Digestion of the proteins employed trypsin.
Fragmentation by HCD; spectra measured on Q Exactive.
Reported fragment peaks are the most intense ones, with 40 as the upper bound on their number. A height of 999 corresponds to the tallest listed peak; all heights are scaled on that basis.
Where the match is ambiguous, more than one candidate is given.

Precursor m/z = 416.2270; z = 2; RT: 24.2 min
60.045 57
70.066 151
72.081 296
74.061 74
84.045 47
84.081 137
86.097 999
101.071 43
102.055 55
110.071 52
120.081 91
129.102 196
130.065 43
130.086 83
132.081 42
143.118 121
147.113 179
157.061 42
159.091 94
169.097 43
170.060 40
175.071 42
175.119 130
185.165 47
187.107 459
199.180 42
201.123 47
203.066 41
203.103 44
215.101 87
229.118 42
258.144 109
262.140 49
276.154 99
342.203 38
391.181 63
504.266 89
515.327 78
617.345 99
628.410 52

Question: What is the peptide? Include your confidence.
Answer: DVILDEK
Est. probability: 0.99

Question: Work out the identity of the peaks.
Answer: immonium V (72.08), immonium E-H2O (84.05), immonium K-NH3 (84.08), immonium L/I (86.10), immonium E (102.06), y1-H2O (129.10), y1-NH3 (130.09), y1 (147.11), a2 (187.11), int. LD-CO (201.12), b2 (215.10), int. LD (229.12), y2-H2O (258.14), y2 (276.15), int. ILD (342.20), y3 (391.18), y4 (504.27), y5 (617.35)

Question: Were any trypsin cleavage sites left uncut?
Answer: It has none.

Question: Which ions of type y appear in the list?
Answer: y1, y2, y3, y4 and y5.

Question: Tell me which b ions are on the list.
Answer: b2.

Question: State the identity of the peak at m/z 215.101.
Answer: The m/z 215.101 peak is b2, meaning the first 2 residues (DV), charge 1+.